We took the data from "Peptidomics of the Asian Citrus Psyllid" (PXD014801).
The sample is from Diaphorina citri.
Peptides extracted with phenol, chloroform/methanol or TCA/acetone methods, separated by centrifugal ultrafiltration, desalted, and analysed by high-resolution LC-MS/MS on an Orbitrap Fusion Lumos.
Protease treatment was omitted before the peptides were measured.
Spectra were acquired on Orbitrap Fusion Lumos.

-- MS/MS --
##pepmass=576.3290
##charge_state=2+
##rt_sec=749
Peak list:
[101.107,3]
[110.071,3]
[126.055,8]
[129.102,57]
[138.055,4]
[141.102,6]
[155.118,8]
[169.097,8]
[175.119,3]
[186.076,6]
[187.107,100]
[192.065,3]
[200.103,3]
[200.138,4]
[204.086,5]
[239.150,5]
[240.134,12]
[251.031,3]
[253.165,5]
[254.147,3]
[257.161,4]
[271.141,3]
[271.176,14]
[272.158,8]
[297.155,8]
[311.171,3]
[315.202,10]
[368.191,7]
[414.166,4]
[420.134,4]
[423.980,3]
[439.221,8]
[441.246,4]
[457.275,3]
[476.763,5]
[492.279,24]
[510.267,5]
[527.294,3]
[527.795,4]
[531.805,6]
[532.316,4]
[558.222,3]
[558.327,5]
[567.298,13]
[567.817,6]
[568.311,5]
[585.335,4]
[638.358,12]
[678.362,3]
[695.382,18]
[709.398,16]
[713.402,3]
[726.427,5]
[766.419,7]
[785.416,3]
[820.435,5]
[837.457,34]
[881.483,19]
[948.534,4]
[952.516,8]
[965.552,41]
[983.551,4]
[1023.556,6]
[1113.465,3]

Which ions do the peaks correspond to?
187.11 [y2 +PA], 315.20 [y3 +K], 585.34 [y6 +AAQ], 881.48 [y9 +PAQ], 441.25 [y9^2+], 952.52 [y10 +A], 476.76 [y10^2+], 1023.56 [y11 +A], 200.14 [b2 +KA], 271.18 [b3 +A], 638.36 [b7], 709.40 [b8 +A], 837.46 [b9 +Q], 965.55 [b10 +K], 531.81 [b11^2+ +P], 169.10 [y2-H2O], 568.31 [y6-NH3], 253.17 [b3-H2O], 254.15 [b3-NH3], 311.17 [b7-NH3^2+], 820.44 [b9-NH3], 101.11 [a1], 567.82 [precursor-NH3^2+], 200.10 [internal AQ], 240.13 [internal AAP], 257.16 [internal QK], 271.14 [internal AQA], 297.16 [internal PAQ], 368.19 [internal APAQ]

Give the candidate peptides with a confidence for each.
  KAAPAQAAQKPA, probability 99%

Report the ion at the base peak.
The peak at m/z 187.107 belongs to y2, i.e. the last 2 residues (PA), charge 1+.

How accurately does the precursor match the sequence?
The calculated value is m/z 576.3302, and the resulting error is -2.1 ppm.